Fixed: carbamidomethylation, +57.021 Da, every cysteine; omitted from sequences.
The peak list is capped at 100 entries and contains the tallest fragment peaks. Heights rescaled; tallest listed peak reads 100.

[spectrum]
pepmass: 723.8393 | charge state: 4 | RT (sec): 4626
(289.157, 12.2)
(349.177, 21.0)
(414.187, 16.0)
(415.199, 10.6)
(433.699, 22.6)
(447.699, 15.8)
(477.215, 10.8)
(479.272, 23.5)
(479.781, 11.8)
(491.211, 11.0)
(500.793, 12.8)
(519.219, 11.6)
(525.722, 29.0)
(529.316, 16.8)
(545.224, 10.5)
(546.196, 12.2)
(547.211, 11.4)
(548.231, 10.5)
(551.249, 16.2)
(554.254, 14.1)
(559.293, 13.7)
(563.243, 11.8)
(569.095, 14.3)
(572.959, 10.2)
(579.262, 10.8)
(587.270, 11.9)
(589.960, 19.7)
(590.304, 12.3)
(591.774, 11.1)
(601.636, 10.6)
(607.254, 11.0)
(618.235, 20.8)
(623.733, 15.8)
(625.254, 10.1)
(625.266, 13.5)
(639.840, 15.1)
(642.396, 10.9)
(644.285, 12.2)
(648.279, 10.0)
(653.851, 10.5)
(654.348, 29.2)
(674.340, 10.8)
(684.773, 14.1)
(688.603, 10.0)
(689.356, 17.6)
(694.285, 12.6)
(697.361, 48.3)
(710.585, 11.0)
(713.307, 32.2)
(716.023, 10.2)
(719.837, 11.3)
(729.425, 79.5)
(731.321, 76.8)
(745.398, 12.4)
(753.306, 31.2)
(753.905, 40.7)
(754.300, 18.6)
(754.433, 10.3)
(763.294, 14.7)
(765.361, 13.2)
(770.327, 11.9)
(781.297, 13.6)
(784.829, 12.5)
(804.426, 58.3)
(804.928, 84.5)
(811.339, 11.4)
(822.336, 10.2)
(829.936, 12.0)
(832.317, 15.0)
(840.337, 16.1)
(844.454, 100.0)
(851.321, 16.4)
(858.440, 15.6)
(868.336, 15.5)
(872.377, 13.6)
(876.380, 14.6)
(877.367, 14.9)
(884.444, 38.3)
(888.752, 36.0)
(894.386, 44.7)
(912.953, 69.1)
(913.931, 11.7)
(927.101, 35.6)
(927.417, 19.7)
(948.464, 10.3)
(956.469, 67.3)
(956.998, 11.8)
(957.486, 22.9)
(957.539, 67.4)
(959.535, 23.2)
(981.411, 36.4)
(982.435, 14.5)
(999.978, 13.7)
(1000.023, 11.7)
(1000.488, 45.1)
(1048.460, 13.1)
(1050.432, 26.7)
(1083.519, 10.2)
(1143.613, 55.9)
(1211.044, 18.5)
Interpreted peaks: 415.199 [int WLD] | 447.699 [b8^2+] | 479.272 [y8^2+] | 491.211 [b9^2+] | 525.722 [b10-18^2+] | 563.243 [b11^2+] | 587.270 [b5] | 589.960 [y14^3+] | 642.396 [y5] | 644.285 [b6] | 653.851 [y10^2+] | 684.773 [b13-18^2+] | 697.361 [y11^2+] | 713.307 [b7-18] | 729.425 [y6] | 731.321 [b7] | 745.398 [y12-17^2+] | 753.905 [y12^2+] | 784.829 [b15-18^2+] | 804.426 [y13^2+] | 804.928 [y13^2+ isotope] | 844.454 [y7] | 876.380 [b8-18] | 877.367 [b8-17] | 884.444 [y14^2+] | 888.752 [y23^3+] | 894.386 [b8] | 912.953 [y15^2+] | 927.101 [y24^3+] | 956.469 [y16^2+] | 957.539 [y8] | 981.411 [b9] | 999.978 [y17^2+] | 1050.432 [b10-18] | 1143.613 [y9] | 1211.044 [y21^2+]
Plausible peptides:
1. IDDKDGSYSSGCTLSYWLDSVE[Methyl]RPK [45%]
2. IDDKDGSYSSGCTLSYWLDSVER[Methyl]PK [35%]

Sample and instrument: Species sampled: Adineta vaga. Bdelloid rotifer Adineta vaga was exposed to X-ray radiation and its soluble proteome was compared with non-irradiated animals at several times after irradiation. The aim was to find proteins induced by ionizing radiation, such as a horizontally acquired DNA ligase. Sample conditions: material: whole animal soluble protein extract. Protease for the digest: trypsin. The instrument in this experiment was timsTOF Pro.